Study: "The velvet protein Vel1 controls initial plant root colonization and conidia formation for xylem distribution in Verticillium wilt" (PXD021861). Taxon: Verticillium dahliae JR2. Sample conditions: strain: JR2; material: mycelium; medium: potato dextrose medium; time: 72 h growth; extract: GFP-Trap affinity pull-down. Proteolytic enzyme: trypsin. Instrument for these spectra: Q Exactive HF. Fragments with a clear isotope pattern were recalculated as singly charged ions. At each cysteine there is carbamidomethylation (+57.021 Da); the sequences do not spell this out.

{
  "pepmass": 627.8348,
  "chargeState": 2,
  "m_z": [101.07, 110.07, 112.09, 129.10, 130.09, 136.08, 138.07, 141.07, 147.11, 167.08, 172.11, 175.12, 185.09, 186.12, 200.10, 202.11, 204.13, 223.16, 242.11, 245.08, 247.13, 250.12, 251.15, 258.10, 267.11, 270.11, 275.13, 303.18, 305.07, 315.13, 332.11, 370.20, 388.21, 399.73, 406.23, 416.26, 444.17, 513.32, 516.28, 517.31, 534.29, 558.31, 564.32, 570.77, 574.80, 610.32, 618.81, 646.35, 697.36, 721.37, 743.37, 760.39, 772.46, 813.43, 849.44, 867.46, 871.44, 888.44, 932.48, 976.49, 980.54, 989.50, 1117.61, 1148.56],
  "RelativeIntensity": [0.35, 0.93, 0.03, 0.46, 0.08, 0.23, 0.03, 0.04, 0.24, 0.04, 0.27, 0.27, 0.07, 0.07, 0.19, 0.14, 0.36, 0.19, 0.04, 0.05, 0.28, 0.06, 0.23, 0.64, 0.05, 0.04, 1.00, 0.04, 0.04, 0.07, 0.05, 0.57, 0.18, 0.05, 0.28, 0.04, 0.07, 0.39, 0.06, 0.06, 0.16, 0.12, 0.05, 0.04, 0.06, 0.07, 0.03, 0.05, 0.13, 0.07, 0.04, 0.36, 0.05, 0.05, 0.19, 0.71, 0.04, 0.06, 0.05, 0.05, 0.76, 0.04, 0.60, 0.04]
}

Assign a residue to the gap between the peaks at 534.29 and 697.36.
Here the gap is 163.07, a match for tyrosine (Y) with its residue mass of 163.06.

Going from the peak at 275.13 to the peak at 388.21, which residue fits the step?
The observed gap, 113.08, agrees with the residue mass of leucine or isoleucine (L/I), 113.08.

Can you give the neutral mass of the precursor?
M = (m/z − 1.00728) × 2 = 1253.655 Da.

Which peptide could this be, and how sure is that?
1) HHLGLYQTTGK, very strong

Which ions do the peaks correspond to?
- immonium Q, 101.07
- immonium H, 110.07
- y1-H2O, 129.10
- y1-NH3, 130.09
- immonium Y, 136.08
- y1, 147.11
- y2-H2O, 186.12
- y2, 204.13
- internal-HL-CO, 223.16
- a2, 247.13
- internal-HL, 251.15
- b2, 275.13
- b3-H2O, 370.20
- b3, 388.21
- y4, 406.23
- y5-H2O, 516.28
- y5, 534.29
- b5, 558.31
- y6, 697.36
- b6, 721.37
- b7, 849.44
- y8, 867.46
- b8-H2O, 932.48
- y9, 980.54
- y10, 1117.61

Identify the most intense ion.
m/z 275.13: b2, the first 2 residues (HH), charge 1+.

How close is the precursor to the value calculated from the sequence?
From the calculated m/z, 627.8331, an error of +2.7 ppm follows.

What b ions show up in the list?
b2, b3, b5, b6 and b7.